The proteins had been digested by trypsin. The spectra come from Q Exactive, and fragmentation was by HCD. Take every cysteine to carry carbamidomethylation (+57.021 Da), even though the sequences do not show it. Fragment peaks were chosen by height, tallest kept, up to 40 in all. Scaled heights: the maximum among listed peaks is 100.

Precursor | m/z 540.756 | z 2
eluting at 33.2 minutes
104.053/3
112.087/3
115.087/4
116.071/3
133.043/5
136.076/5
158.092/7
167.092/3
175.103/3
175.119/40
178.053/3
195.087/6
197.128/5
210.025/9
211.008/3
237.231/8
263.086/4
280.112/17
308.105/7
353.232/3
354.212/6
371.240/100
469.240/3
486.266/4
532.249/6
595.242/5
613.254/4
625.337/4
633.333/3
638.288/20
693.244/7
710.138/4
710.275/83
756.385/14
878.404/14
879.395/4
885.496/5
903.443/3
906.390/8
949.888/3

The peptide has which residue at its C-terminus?
Arginine (R)

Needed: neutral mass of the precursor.
1079.497 Da, where the mass equals 2 times (m/z − 1.00728).

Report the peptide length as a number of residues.
8 amino acid residues.

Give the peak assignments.
104.053 → imm. M
112.087 → imm. R-NH3
133.043 → a1
158.092 → y1-NH3
175.119 → y1
197.128 → PV internal
280.112 → a2
308.105 → b2
354.212 → y3-NH3
371.240 → y3
469.240 → y4-NH3
486.266 → y4
532.249 → precursor-NH3++
595.242 → b4
625.337 → y5-NH3
693.244 → b5-NH3
710.275 → b5
756.385 → y6-NH3
878.404 → a7
903.443 → y7-NH3
906.390 → b7

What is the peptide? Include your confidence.
CFMRDPVR, 95%